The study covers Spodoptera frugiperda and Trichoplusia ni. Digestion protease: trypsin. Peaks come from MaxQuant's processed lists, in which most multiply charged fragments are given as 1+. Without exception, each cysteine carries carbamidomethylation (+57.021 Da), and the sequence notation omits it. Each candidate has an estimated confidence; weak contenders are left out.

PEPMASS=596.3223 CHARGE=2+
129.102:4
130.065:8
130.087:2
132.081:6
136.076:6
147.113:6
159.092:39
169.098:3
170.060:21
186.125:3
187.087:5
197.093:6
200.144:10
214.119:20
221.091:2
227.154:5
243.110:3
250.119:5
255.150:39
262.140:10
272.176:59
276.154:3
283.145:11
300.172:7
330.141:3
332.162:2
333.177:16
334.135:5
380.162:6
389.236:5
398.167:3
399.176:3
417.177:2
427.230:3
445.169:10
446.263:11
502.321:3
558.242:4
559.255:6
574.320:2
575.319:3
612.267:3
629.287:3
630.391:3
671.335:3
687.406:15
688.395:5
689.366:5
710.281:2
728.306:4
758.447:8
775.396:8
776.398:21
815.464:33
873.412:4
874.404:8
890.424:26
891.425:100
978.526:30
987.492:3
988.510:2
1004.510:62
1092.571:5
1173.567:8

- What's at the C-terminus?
  That is lysine (K).

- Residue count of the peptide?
  Length: 12 residues.

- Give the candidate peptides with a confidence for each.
  VNYGAGGALLEK (confidence 99%)

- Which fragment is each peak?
  y1+ 147.113
y2+ 276.154
y3+ 389.236
y4+ 502.321
y7+ 687.406
y8+ 758.447
y9+ 815.464
y10+ 978.526
y11+ 1092.571
b2+ 214.119
y1-H2O+ 129.102
y1-NH3+ 130.087
b2-NH3+ 197.093
b4-NH3+ 417.177
a2+ 186.125
GAGG internal 243.110
imm. Y 136.076

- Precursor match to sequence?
  The mass error is +0.4 ppm, as the calculated m/z is 596.3220.

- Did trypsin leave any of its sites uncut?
  There are none.

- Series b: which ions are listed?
  b2.